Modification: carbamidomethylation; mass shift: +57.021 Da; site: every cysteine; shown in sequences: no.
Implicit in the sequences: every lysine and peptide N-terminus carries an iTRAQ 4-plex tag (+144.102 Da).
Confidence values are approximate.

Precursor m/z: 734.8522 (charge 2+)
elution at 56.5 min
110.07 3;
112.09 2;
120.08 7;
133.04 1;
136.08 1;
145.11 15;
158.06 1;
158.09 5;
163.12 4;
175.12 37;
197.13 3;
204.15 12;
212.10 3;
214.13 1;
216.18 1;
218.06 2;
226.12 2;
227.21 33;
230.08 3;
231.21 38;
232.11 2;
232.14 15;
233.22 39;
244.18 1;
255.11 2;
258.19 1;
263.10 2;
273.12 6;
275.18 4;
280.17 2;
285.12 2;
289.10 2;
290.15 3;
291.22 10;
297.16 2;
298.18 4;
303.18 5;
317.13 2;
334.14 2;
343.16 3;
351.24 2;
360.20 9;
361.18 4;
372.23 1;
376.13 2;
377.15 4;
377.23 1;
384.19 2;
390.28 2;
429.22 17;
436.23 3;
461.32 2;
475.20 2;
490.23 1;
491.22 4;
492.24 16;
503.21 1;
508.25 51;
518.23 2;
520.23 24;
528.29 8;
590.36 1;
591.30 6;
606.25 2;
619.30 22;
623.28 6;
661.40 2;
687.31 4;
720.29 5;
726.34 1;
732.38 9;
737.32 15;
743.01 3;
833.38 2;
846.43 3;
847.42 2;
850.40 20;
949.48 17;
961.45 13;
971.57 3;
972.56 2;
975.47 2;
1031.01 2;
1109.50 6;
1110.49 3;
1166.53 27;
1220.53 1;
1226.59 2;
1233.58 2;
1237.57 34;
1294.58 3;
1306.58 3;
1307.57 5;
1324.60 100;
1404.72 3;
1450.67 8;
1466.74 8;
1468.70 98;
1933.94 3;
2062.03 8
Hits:
#1 SAGCVINDFADR (prob. 99%)
Modifications: only the fixed ones | Calculated mass: 1467.6898 Da | Precursor mass error: +0.0 ppm | Cleavages seen: 11 of 11 | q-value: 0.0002 | From protein: 4-hydroxybenzoate octaprenyltransferase (ubiA, Q5F9S8) | Position in protein: 66-77
Annotated peaks: 112.09 (imm. R-NH3), 120.08 (imm. F), 133.04 (imm. C(cam)), 145.11 (whole tag), 158.09 (y1-NH3), 175.12 (y1), 204.15 (a1), 218.06 (GC internal), 230.08 (ND internal), 232.14 (b1), 263.10 (DF internal), 273.12 (y2-NH3), 275.18 (a2), 289.10 (AGC internal), 290.15 (y2), 303.18 (b2), 317.13 (GCV internal), 334.14 (DFA internal), 343.16 (IND internal), 360.20 (b3), 361.18 (y3), 377.15 (NDF internal), 490.23 (INDF internal), 491.22 (y4-NH3), 492.24 (a4), 508.25 (y4), 520.23 (b4), 591.30 (a5), 606.25 (y5-NH3), 619.30 (b5), 623.28 (y5), 720.29 (y6-NH3), 726.34 (precursor-NH3++), 732.38 (b6), 737.32 (y6), 833.38 (y7-NH3), 846.43 (b7), 850.40 (y7), 949.48 (y8), 961.45 (b8), 1109.50 (y9), 1166.53 (y10), 1220.53 (y11-NH3), 1237.57 (y11), 1294.58 (b11), 1468.70 (precursor)

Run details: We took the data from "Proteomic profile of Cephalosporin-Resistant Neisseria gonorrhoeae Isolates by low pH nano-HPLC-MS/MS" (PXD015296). This one is from Neisseria gonorrhoeae. Sample conditions: material: cells; medium: GC agar; time: 20 h growth; extract: whole-cell lysate, tryptic peptides; itraq channels: reference strain ATCC 49226 (114) and three cephalosporin-resistant clinical isolates (115, 116, 117). The protein sample was treated with trypsin for digestion. Analysis was carried out on Q Exactive.